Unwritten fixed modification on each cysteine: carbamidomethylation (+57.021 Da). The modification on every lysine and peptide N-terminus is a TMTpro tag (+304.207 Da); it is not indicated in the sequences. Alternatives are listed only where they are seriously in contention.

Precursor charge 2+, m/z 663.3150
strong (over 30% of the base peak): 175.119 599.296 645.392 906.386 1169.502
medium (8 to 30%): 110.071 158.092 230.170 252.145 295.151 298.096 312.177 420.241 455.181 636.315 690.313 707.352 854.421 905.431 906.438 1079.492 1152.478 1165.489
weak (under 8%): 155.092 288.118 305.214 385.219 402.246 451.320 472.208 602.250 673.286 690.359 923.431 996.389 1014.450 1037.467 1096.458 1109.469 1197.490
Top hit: DSEAFCHR (0.99)
Calculated monoisotopic mass: 1324.6155 Da; Error: -0.0 ppm; Protein: Cartilage-associated protein (Crtap, Q9CYD3); Protein's organism: Mus musculus; Measured neutral mass: 1324.615 Da
Fragment matches:
175.119,y1
312.177,y2
472.208,y3
690.313,y5
906.386,y7
420.241,b1
636.315,b3
707.352,b4
854.421,b5
1014.450,b6
158.092,y1-NH3
295.151,y2-NH3
455.181,y3-NH3
602.250,y4-NH3
673.286,y5-NH3
288.118,internal SEA
298.096,internal CH
110.071,immonium H
305.214,whole tag
Apparently also in the isolation window: DSETGENIR (2+, m/z 662.84): y3 402.246, y8 905.431, b6 923.431, b7 1037.467

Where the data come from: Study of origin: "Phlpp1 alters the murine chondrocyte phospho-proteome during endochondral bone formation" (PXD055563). Organism of origin: Mus musculus. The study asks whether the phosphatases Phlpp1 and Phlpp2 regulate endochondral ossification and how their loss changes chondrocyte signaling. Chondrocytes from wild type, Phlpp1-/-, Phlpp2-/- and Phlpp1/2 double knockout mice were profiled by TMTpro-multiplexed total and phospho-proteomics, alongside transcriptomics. Sample details: material: chondrocytes; extract: total protein (unenriched); fraction: 02. Proteins were proteolysed with trypsin. Instrument for these spectra: Orbitrap Fusion Lumos.